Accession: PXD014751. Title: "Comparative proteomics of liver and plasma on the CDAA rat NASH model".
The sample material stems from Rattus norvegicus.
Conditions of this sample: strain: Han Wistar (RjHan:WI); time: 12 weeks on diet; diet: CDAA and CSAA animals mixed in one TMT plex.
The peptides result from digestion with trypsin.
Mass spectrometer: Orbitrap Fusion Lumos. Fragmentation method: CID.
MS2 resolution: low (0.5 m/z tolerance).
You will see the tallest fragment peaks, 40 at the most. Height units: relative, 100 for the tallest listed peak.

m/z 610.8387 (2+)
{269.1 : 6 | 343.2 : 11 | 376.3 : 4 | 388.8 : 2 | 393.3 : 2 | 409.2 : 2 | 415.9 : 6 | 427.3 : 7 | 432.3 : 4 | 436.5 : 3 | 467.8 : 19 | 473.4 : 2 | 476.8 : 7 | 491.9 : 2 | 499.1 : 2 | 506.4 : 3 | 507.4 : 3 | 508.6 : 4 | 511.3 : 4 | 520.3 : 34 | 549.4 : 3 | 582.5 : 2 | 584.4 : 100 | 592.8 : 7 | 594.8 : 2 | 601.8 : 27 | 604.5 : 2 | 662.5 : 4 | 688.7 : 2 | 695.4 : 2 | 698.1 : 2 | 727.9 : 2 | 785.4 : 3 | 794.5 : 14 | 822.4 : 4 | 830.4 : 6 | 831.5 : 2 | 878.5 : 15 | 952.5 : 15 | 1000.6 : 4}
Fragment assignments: 269.1 = y_2, 343.2 = b_1, 409.2 = y_4-18, 427.3 = y_4, 601.8 = p-18^2, 695.4 = b_5, 794.5 = b_6, 878.5 = y_9, 952.5 = b_8
Top hit: [TMT6plex]-LPGPTVSASY
Match confidence: 0.99
Chemical formula: C53[13C]4H90N11[15N]O17
Calculated monoisotopic mass: 1219.6651 Da
Share of listed intensity explained: 28%
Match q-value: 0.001
Observed mass: 1219.663 Da
Order taken from the database: P2-T5, S7-A8, S9-Y10